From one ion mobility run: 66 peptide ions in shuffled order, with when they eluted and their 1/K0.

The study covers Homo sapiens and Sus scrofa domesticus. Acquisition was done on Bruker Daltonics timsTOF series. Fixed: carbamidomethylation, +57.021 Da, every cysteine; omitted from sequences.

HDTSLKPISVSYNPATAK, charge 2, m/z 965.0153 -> 1/K0 1.105, RT 29.6 min
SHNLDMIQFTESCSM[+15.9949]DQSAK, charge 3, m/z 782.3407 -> 1/K0 0.877, RT 35.3 min
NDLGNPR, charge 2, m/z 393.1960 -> 1/K0 0.729, RT 4.8 min
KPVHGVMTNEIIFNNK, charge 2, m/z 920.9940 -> 1/K0 1.082, RT 32.2 min
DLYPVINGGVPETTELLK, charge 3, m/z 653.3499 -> 1/K0 0.806, RT 53.6 min
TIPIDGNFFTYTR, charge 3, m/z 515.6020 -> 1/K0 0.739, RT 48.8 min
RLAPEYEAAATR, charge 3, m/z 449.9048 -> 1/K0 0.745, RT 18.6 min
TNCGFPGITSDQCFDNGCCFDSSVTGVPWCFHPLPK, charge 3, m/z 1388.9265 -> 1/K0 1.131, RT 63.5 min
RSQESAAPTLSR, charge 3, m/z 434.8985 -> 1/K0 0.742, RT 11.8 min
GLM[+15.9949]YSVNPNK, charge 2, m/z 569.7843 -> 1/K0 0.835, RT 19.4 min
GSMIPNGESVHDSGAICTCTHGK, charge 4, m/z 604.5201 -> 1/K0 0.837, RT 26.8 min
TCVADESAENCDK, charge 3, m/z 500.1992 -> 1/K0 0.785, RT 9.3 min
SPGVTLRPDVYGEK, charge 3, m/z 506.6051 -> 1/K0 0.722, RT 27.6 min
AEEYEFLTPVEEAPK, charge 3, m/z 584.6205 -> 1/K0 0.832, RT 42.7 min
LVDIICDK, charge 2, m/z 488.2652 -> 1/K0 0.789, RT 23.4 min
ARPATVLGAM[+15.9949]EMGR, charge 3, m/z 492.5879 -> 1/K0 0.804, RT 22.8 min
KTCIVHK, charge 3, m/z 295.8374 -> 1/K0 0.639, RT 2.3 min
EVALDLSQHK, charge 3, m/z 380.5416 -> 1/K0 0.702, RT 20.6 min
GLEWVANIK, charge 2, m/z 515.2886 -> 1/K0 0.824, RT 39.4 min
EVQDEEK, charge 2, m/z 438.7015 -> 1/K0 0.775, RT 1.9 min
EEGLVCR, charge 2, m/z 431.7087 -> 1/K0 0.759, RT 10.0 min
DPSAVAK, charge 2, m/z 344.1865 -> 1/K0 0.698, RT 2.8 min
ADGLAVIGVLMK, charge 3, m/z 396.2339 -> 1/K0 0.722, RT 55.3 min
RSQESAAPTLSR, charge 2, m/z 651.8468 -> 1/K0 0.903, RT 11.8 min
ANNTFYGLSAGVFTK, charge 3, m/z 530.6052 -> 1/K0 0.802, RT 46.7 min
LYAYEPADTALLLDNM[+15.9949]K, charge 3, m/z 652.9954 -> 1/K0 0.907, RT 55.4 min
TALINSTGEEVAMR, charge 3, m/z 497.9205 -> 1/K0 0.750, RT 30.2 min
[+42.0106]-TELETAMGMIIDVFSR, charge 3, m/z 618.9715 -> 1/K0 0.853, RT 93.2 min
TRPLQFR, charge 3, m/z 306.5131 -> 1/K0 0.654, RT 15.4 min
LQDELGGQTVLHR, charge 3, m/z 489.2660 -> 1/K0 0.766, RT 26.8 min
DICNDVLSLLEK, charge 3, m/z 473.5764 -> 1/K0 0.744, RT 62.7 min
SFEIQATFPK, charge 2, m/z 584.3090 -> 1/K0 0.848, RT 38.9 min
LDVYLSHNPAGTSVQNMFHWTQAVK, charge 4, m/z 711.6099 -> 1/K0 0.885, RT 60.8 min
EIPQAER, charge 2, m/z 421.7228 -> 1/K0 0.744, RT 8.2 min
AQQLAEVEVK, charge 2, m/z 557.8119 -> 1/K0 0.834, RT 20.7 min
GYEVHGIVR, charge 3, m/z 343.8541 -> 1/K0 0.697, RT 19.4 min
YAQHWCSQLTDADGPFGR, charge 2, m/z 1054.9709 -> 1/K0 1.144, RT 39.0 min
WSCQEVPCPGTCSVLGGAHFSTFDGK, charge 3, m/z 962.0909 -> 1/K0 0.949, RT 48.0 min
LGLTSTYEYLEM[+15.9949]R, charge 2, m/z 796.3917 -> 1/K0 1.013, RT 44.0 min
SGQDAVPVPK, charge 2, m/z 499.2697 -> 1/K0 0.773, RT 16.3 min
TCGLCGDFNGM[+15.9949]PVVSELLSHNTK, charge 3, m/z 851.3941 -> 1/K0 0.903, RT 52.8 min
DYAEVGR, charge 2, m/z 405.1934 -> 1/K0 0.740, RT 9.5 min
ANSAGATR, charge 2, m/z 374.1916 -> 1/K0 0.720, RT 1.1 min
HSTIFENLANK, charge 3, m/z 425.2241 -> 1/K0 0.708, RT 27.9 min
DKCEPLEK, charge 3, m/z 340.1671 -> 1/K0 0.675, RT 5.6 min
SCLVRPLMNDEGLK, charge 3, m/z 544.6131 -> 1/K0 0.794, RT 33.9 min
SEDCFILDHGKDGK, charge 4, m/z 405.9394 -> 1/K0 0.691, RT 22.2 min
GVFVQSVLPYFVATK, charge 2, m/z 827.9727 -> 1/K0 1.028, RT 61.8 min
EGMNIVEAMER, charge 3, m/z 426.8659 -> 1/K0 0.724, RT 38.1 min
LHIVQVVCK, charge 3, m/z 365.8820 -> 1/K0 0.710, RT 25.0 min
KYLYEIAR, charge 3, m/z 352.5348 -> 1/K0 0.695, RT 24.3 min
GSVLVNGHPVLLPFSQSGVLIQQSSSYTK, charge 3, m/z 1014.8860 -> 1/K0 1.020, RT 60.2 min
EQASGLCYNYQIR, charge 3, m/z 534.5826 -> 1/K0 0.815, RT 29.5 min
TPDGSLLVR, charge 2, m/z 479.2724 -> 1/K0 0.780, RT 22.5 min
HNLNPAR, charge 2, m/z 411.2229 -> 1/K0 0.751, RT 3.5 min
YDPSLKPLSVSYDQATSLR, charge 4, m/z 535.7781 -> 1/K0 0.812, RT 42.7 min
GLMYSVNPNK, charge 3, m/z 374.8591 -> 1/K0 0.697, RT 23.6 min
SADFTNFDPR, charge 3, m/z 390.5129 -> 1/K0 0.724, RT 28.3 min
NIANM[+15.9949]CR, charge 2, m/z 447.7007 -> 1/K0 0.755, RT 4.1 min
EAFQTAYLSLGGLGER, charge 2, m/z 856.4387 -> 1/K0 1.037, RT 49.9 min
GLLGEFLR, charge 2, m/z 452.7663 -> 1/K0 0.785, RT 47.6 min
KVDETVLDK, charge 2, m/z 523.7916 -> 1/K0 0.808, RT 13.7 min
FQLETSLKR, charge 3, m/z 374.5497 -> 1/K0 0.704, RT 26.9 min
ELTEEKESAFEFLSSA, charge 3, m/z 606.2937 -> 1/K0 0.819, RT 49.3 min
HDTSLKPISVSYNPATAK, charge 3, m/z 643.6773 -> 1/K0 0.873, RT 29.7 min
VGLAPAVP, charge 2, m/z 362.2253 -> 1/K0 0.700, RT 31.0 min